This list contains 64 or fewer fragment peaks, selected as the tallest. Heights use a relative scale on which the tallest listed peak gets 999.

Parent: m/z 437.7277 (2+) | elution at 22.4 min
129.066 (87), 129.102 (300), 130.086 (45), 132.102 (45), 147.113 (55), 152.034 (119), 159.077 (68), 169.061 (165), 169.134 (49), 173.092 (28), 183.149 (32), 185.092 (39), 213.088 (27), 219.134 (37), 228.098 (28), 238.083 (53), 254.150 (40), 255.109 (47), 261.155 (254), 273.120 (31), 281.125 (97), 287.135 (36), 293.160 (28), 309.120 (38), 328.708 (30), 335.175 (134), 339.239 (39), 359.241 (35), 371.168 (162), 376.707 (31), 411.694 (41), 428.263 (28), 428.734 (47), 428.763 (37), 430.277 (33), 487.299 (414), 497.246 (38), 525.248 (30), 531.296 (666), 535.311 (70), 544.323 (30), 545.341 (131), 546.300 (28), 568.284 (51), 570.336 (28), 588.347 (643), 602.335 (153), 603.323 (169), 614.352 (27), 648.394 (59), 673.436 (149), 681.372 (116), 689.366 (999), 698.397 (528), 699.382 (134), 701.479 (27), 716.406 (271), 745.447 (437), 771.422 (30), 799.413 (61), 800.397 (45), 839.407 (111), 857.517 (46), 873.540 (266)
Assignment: GQSAPVGMK [0.99]
Modified residues: none | Elemental formula: C36H63N11O12S | Share of listed intensity explained: 34% | Bonds covered: 5 of 8 | Measured neutral mass: 873.441 Da
Explained peaks:
129.066 87 ?
129.102 300 y1-H2O
130.086 45 y1-NH3
132.102 45 ?
147.113 55 y1
152.034 119 ?
159.077 68 ?
169.061 165 b2-NH3
169.134 49 ?
173.092 28 ?
183.149 32 ?
185.092 39 ?
213.088 27 ?
219.134 37 ?
228.098 28 ?
238.083 53 ?
254.150 40 internal PVG
255.109 47 b3-H2O
261.155 254 ?
273.120 31 b3
281.125 97 ?
287.135 36 ?
293.160 28 y6-NH3^2
309.120 38 ?
328.708 30 ?
335.175 134 y3
339.239 39 ?
359.241 35 ?
371.168 162 ?
376.707 31 ?
411.694 41 ?
428.263 28 ?
428.734 47 ?
428.763 37 ?
430.277 33 ?
487.299 414 ?
497.246 38 ?
525.248 30 ?
531.296 666 y5
535.311 70 ?
544.323 30 ?
545.341 131 ?
546.300 28 ?
568.284 51 ?
570.336 28 ?
588.347 643 ?
602.335 153 y6
603.323 169 ?
614.352 27 ?
648.394 59 ?
673.436 149 ?
681.372 116 ?
689.366 999 y7
698.397 528 ?
699.382 134 ?
701.479 27 ?
716.406 271 ?
745.447 437 ?
771.422 30 ?
799.413 61 y8-H2O
800.397 45 y8-NH3
839.407 111 ?
857.517 46 ?
873.540 266 ?
Probably mixed in: SAQTGARAL/2 at m/z 437.74, with 132.102 = y1 | 159.077 = b2 | 287.135 = b3 | 359.241 = y3 | 430.277 = y4 | 487.299 = y5 | 588.347 = y6 | 716.406 = y7

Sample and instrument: The sample derives from Homo sapiens. The sample: material: primary tumor tissue (colon); clinical group: gastrointestinal stromal tumor; extract: HLA class I peptides (W6/32 immunoprecipitation). Digestion enzyme: none used. For these measurements the instrument was Orbitrap Ascend.